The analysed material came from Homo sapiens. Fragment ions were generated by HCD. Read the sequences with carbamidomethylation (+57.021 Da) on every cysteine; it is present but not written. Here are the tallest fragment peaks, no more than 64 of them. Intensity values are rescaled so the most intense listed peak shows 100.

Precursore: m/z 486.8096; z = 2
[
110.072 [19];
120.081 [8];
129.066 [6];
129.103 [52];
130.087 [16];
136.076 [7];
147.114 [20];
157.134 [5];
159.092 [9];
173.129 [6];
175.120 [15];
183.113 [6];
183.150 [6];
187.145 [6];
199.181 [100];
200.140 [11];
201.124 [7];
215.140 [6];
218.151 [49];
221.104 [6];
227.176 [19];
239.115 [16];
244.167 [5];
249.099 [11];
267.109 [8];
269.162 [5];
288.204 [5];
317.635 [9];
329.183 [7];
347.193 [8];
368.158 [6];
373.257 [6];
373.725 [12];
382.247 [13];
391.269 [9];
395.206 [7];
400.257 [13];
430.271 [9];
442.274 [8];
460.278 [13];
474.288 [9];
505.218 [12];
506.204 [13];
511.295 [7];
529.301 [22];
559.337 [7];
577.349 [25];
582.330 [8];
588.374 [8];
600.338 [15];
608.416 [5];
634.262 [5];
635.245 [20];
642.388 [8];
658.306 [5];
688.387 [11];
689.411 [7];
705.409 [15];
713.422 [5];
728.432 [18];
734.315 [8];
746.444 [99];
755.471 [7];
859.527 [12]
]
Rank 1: LLGTKLEAK, near certain, 99%
Mods: none
Error: +3.2 ppm
Bonds covered: 7 of 8
Protein match: TNF receptor-associated factor 2 (TRAF2, Q12933)
Organism: Homo sapiens
Ion assignments:
y1-18	129.103
y1-17	130.087
y1	147.114
a2	199.181
y2-18	200.140
y2-17	201.124
y2	218.151
b2	227.176
y3-18	329.183
y3	347.193
y7^2+	373.725
int. LGTK	400.257
y8^2+	430.271
y4	460.278
y5	588.374
b6-18	608.416
y7-18	728.432
y7	746.444
b7	755.471
y8	859.527